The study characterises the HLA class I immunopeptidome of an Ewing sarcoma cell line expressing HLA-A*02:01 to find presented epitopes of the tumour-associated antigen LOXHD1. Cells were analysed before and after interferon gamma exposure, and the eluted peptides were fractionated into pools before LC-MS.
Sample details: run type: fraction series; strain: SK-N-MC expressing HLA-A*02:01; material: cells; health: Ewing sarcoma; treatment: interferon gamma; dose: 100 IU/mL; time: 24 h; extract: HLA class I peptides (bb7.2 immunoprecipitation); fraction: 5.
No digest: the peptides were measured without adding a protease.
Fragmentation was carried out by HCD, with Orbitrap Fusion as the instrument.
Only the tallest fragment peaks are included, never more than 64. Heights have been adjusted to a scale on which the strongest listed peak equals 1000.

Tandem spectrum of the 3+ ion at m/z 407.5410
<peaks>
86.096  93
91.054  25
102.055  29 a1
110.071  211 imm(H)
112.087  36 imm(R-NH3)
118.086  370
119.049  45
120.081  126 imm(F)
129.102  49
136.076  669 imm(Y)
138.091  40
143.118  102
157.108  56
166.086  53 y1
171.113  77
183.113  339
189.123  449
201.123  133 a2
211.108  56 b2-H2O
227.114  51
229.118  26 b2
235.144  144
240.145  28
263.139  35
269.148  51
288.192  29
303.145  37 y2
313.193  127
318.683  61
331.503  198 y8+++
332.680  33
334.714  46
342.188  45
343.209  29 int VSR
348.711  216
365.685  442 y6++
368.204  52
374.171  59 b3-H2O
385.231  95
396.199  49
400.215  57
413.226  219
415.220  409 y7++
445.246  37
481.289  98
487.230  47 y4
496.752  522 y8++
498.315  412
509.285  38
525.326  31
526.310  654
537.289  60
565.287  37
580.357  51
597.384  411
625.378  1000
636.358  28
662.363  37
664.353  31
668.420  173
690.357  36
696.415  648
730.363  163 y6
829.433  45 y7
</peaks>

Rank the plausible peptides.
EVYVSRPSHF - almost certain, 99%